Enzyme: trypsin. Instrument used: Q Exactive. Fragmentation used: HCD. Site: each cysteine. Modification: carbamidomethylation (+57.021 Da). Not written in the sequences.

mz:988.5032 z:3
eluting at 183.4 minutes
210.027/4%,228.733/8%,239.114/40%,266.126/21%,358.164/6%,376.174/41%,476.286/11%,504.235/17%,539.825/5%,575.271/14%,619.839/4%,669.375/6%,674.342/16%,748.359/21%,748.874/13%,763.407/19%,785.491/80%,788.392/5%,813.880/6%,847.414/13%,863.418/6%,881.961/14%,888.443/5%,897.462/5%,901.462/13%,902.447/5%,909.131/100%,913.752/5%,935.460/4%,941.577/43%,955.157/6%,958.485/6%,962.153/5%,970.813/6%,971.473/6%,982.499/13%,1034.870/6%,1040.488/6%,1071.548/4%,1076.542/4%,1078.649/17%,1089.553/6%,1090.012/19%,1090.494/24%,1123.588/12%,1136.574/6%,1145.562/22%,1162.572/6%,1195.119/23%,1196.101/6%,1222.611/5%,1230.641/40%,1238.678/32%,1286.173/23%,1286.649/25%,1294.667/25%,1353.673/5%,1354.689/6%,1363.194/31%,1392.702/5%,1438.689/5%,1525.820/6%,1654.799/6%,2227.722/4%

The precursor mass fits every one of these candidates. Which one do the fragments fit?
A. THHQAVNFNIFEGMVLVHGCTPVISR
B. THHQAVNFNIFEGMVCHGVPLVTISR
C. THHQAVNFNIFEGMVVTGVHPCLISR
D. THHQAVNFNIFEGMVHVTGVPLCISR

B
The b and y ions that match come to 23 for A, 29 for B, 23 for C and 23 for D.

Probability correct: 99%
Fragment ions: 909.131 is y24+++ | 785.491 is y7 | 941.577 is y9 | 376.174 is b3 | 1230.641 is y22++ | 239.114 is b2 | 1238.678 is y11 | 1363.194 is y24++ | 1294.667 is y23++ | 1195.119 is y21++ | 1286.173 is y23-NH3++ | 1145.562 is y20++ | 266.126 is int HQ | 748.359 is b13++ | 1090.012 is b19++ | 763.407 is y14++ | 1078.649 is y10 | 504.235 is b4 | 674.342 is b6 | 575.271 is b5 | 982.499 is precursor-H2O+++ | 901.462 is y16++ | 476.286 is y4 | 1162.572 is b10 | 1040.488 is b18++ | 1525.820 is y14 | 863.418 is b15++ | 1354.689 is y24-NH3++ | 669.375 is y12++ | 358.164 is b3-H2O | 813.880 is b14++ | 1136.574 is y20-H2O++ | 788.392 is b7 | 1438.689 is b12 | 539.825 is y10++ | 935.460 is b8 | 619.839 is y11++